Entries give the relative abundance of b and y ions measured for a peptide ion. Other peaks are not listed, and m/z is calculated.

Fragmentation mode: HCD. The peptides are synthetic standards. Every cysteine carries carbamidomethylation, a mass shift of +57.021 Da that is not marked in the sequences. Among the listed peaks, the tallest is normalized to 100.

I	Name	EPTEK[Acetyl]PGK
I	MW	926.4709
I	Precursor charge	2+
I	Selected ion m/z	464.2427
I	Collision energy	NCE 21
          mz    Abundance   assignment
======================================
      147.11            3         y(1)
      204.13            5         y(2)
      227.10            1         b(2)
      301.19          100         y(3)
      351.20           27       y(6)^2
      399.72            5       y(7)^2
      471.29           44         y(4)
      600.34           13         y(5)
      701.38           20         y(6)
$$$$

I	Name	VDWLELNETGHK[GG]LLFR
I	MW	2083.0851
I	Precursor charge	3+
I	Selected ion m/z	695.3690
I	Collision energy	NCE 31
          mz    Abundance   assignment
======================================
      175.12            7         y(1)
      215.10           16         b(2)
      322.19            7         y(2)
      401.18           25         b(3)
      435.27            8         y(3)
      464.28            2       y(6)^2
      492.79            4       y(7)^2
      514.27            4         b(4)
      543.31            8       y(8)^2
      548.36            8         y(4)
      607.84            7       y(9)^2
      643.31            3         b(5)
      664.86           32      y(10)^2
      721.40           49      y(11)^2
      785.92          100      y(12)^2
      790.49            8         y(5)
      842.46           76      y(13)^2
      935.50           37      y(14)^2
      984.57           12         y(7)
      993.02           31      y(15)^2
     1085.62            8         y(8)
     1214.66            4         y(9)
     1328.71            5        y(10)
     1441.79            2        y(11)
     1570.83            1        y(12)
$$$$

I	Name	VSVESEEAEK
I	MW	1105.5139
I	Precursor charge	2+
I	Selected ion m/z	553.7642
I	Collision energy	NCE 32
          mz    Abundance   assignment
======================================
      147.11            6         y(1)
      187.11           49         b(2)
      276.16            6         y(2)
      286.18            3         b(3)
      347.19           13         y(3)
      415.22            1         b(4)
      460.71            7       y(8)^2
      476.24           12         y(4)
      605.28           11         y(5)
      692.31           74         y(6)
      821.35          100         y(7)
      920.42           72         y(8)
     1007.45           85         y(9)
$$$$

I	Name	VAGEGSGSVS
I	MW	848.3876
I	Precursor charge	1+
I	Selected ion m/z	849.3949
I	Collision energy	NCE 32
          mz    Abundance   assignment
======================================
      171.11           36         b(2)
      228.13           72         b(3)
      357.18           69         b(4)
      493.23           64         y(6)
      501.23           44         b(6)
      558.25           58         b(7)
      645.28          100         b(8)
      679.29           44         y(8)
      744.35           58         b(9)
      750.33           47         y(9)
$$$$

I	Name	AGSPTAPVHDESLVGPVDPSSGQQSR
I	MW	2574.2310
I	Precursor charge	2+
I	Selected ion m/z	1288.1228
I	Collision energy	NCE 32
          mz    Abundance   assignment
======================================
      175.12            2         y(1)
      262.15            1         y(2)
      414.20            2         b(5)
      485.24            4         b(6)
      575.29            2         y(5)
      662.32            2         y(6)
      681.34            3      b(14)^2
      818.42            6         b(9)
      846.41          100         y(8)
      933.44            4        b(10)
      947.95            4      y(18)^2
      961.43            5         y(9)
     1046.01            7      y(20)^2
     1062.49            3        b(11)
     1081.53            2      y(21)^2
     1149.52            3        b(12)
     1157.55            7        y(11)
     1180.58            5      y(23)^2
     1214.58           25        y(12)
     1262.60            5        b(13)
     1313.64            7        y(13)
     1361.67           11        b(14)
     1418.69            4        b(15)
     1426.73            2        y(14)
     1513.76            3        y(15)
     1515.74            2        b(16)
     1614.81            1        b(17)
     1642.80            3        y(16)
     1729.84           11        b(18)
     1757.83            2        y(17)
     1894.89            2        y(18)
$$$$

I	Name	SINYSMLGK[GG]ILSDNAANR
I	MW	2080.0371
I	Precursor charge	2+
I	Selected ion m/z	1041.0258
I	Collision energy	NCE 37
          mz    Abundance   assignment
======================================
      175.12           25         y(1)
      201.12           38         b(2)
      289.16            6         y(2)
      315.17           52         b(3)
      360.20           10         y(3)
      431.24            8         y(4)
      478.23            6         b(4)
      545.28          100         y(5)
      565.26            9         b(5)
      660.31           23         y(6)
      747.34           51         y(7)
      860.42           69         y(8)
      861.43           25      b(15)^2
      973.51           61         y(9)
     1215.64           19        y(10)
     1272.67           97        y(11)
     1385.75           41        y(12)
     1516.79           19        y(13)
     1603.82           24        y(14)
$$$$

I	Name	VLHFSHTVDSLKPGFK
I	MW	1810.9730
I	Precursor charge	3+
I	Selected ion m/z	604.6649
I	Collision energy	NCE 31
          mz    Abundance   assignment
======================================
      147.11           30         y(1)
      213.16           16         b(2)
      294.18            6         y(2)
      345.22            2       y(6)^2
      350.22           43         b(3)
      361.19           20       b(6)^2
      411.72           36       b(7)^2
      446.25            9       y(8)^2
      448.26          100         y(4)
      461.25            5       b(8)^2
      495.78            4       y(9)^2
      497.29            6         b(4)
      518.76           12       b(9)^2
      546.31           12      y(10)^2
      562.28            9      b(10)^2
      576.35           22         y(5)
      584.32            6         b(5)
      614.84           12      y(11)^2
      658.35           20      y(12)^2
      689.43            7         y(6)
      721.38           10         b(6)
      731.89           54      y(13)^2
      776.47           30         y(7)
      800.42           79      y(14)^2
      822.43            6         b(7)
      833.44            2      b(15)^2
      856.96            9      y(15)^2
      891.49           69         y(8)
      990.56           23         y(9)
     1036.52            5         b(9)
     1091.61           14        y(10)
     1123.55            2        b(10)
     1228.67            4        y(11)
     1315.70            5        y(12)
$$$$

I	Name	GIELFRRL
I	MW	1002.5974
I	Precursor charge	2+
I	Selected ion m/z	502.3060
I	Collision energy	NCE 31
          mz    Abundance   assignment
======================================
      171.11           78         b(2)
      288.20           22         y(2)
      296.19           22       y(4)^2
      300.16          100         b(3)
      352.73          100       y(5)^2
      413.24           11         b(4)
      417.25           22       y(6)^2
      436.76           44       b(7)^2
      716.41           11         b(6)
$$$$